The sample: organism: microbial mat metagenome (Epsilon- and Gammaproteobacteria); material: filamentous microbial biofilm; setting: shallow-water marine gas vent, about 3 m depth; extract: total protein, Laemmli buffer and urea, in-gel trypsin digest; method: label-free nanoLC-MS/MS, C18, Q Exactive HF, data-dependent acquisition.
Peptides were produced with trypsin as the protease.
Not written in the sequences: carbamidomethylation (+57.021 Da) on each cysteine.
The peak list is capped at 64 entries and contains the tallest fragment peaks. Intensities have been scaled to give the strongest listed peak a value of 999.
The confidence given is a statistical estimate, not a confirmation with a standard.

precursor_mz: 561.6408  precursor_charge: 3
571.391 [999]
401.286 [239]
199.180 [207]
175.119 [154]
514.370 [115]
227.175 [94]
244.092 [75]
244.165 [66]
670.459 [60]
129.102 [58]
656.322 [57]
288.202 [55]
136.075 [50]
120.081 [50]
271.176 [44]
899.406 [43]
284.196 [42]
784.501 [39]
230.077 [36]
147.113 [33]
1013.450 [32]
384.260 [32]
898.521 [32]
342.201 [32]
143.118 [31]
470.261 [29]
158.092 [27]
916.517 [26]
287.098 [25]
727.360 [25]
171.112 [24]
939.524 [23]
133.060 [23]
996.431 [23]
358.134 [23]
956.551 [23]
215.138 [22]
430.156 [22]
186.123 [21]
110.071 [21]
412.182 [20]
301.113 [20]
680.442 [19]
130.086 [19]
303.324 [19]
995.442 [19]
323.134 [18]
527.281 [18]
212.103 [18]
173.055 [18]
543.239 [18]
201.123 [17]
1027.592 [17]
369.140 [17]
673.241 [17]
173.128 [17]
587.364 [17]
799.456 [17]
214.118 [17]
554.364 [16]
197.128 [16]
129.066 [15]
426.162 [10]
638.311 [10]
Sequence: LLDQGEAGDNVGILLR [0.90]
Mods: none
Monoisotopic mass: 1681.8999 Da
Cleavages seen: 13 of 15
Order taken from the database: G8-D9
Annotation: {"y5": 571.391, "y3": 401.286, "a2": 199.180, "y1": 175.119, "y4": 514.370, "b2": 227.175, "internal DQ": 244.092, "y6": 670.459, "b6": 656.322, "y2": 288.202, "y2-NH3": 271.176, "b9": 899.406, "internal GIL": 284.196, "y7": 784.501, "internal DN": 230.077, "b10": 1013.450, "y3-NH3": 384.260, "b3": 342.201, "internal GI-CO": 143.118, "b4": 470.261, "y1-NH3": 158.092, "internal GDN": 287.098, "b7": 727.360, "internal GI": 171.112, "y9-NH3": 939.524, "b10-NH3": 996.431, "internal AGDN": 358.134, "y9": 956.551, "internal DQGE": 430.156, "internal NV-CO": 186.123, "internal DQG": 301.113, "b10-H2O": 995.442, "b5": 527.281, "internal GD": 173.055, "y10": 1027.592, "internal NV": 214.118, "y5-NH3": 554.364, "internal AG": 129.066, "b6-H2O": 638.311}